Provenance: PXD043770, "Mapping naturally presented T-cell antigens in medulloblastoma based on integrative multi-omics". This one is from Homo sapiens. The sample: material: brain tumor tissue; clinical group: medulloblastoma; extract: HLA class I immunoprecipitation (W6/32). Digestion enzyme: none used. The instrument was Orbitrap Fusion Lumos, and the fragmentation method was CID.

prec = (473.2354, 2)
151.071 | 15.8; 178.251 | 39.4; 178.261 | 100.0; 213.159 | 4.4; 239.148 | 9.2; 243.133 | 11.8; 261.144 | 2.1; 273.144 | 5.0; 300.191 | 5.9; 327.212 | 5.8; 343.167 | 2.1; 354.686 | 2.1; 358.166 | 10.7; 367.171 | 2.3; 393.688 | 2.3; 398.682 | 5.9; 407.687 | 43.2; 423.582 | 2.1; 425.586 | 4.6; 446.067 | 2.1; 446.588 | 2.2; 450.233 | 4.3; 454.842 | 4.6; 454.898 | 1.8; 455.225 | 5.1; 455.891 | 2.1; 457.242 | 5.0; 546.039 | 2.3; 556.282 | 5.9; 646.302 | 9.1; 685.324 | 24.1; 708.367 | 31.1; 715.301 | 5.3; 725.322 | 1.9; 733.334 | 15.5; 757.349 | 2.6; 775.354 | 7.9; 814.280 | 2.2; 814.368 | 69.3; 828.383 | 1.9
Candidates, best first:
* AVRNDEEL (prob. 95%)
Mass error: -0.1 ppm; Backbone bonds with an ion: 5 of 7; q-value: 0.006; Taxon: Homo sapiens; Measured neutral mass: 944.456 Da; Stretches of unproven order: A1-V2, N4-D5
Fragment ions: {"y2-H2O": 243.133, "y2": 261.144, "b3": 327.212, "b6²⁺": 343.167, "b7-H2O²⁺": 398.682, "b7²⁺": 407.687, "b5": 556.282, "b6": 685.324, "y6-H2O": 757.349, "y6": 775.354, "b7": 814.368}